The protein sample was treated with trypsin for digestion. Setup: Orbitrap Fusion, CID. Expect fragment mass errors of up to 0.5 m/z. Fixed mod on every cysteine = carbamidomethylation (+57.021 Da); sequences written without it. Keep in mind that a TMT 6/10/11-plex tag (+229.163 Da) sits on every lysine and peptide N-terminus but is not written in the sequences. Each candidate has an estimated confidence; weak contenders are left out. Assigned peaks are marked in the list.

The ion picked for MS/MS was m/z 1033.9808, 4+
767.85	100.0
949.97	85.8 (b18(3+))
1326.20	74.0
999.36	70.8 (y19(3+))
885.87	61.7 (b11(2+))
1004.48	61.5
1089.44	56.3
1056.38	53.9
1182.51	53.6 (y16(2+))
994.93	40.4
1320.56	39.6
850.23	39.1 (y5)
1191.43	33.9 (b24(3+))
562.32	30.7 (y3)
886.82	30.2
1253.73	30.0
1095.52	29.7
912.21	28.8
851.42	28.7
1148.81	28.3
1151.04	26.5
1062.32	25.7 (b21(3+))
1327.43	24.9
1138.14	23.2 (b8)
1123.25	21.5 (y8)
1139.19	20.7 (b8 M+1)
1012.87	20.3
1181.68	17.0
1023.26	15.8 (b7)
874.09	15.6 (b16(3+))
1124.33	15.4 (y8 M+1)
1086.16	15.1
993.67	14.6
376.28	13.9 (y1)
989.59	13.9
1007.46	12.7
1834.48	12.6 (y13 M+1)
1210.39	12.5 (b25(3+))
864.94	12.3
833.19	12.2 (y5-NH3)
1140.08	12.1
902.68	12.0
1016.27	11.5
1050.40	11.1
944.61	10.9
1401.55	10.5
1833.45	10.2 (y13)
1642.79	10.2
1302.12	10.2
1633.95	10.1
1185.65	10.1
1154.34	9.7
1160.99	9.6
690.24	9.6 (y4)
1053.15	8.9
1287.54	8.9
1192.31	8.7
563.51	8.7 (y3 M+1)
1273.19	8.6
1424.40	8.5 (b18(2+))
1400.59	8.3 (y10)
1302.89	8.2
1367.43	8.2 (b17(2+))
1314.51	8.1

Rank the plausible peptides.
1. SLCACSDDCKDKGDCCINYSSVCQGEK (99%)

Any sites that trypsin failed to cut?
2: after K10 and K12.

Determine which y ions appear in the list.
y1, y3, y4, y5, y8, y10, y13, y16 and y19.

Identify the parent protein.
Ectonucleotide pyrophosphatase/phosphodiesterase family member 1 (ENPP1, P22413), residues 162 to 188.